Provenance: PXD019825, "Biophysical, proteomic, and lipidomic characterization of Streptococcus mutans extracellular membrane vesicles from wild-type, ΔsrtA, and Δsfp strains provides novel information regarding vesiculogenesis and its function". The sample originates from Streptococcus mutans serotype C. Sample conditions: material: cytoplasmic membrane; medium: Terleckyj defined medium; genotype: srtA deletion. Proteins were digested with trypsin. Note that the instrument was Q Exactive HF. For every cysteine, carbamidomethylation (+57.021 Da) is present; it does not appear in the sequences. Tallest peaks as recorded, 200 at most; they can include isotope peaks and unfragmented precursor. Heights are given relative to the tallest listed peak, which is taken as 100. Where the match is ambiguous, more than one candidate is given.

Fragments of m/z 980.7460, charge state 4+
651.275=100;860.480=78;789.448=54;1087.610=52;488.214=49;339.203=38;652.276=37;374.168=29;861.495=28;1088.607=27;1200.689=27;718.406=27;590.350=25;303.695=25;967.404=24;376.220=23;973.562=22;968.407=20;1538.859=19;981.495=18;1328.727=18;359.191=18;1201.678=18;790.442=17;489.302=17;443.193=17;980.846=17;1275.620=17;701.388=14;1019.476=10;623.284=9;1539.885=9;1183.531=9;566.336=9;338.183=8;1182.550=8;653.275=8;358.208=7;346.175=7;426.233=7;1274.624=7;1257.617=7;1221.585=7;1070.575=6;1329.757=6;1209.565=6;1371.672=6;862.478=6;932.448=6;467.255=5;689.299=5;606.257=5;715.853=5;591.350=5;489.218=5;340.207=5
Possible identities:
#1 [Gln->pyro-Glu]-QYVNYMNAQLGIHQTYNTATSPLQLNLAAQTIQTK 90%
Elemental formula: C173H271N47O55S | Calculated monoisotopic mass: 3918.9574 Da | Precursor error: -0.6 ppm | Explained intensity: 71% | Bonds covered: 13 of 34 | From protein: Glucosyltransferase-SI (gtfC, P13470) | Neutral mass: 3918.955 Da | Order not fixed by the main ion series: Q1-V3, M6-A8, Q9-Q24, Q33-K35
What each peak is: internal PLQ at 339.203, internal PLQ M+1 at 340.207, a3 at 346.175, y3-H2O at 358.208, y3-NH3 at 359.191, b3 at 374.168, y3 at 376.220, internal SPLQ at 426.233, b4 at 488.214, b4 M+1 at 489.218, y4 at 489.302, y5 at 590.350, y5 M+1 at 591.350, a5 at 623.284, b5 at 651.275, b5 M+1 at 652.276, b5 M+2 at 653.275, y6-NH3 at 701.388, y6 at 718.406, y7 at 789.448, y8 at 860.480, b8 at 967.404, b8 M+1 at 968.407, y9 at 973.562, y10-NH3 at 1070.575, y10 at 1087.610, y10 M+1 at 1088.607, b21-H2O++ at 1182.550, y11 at 1200.689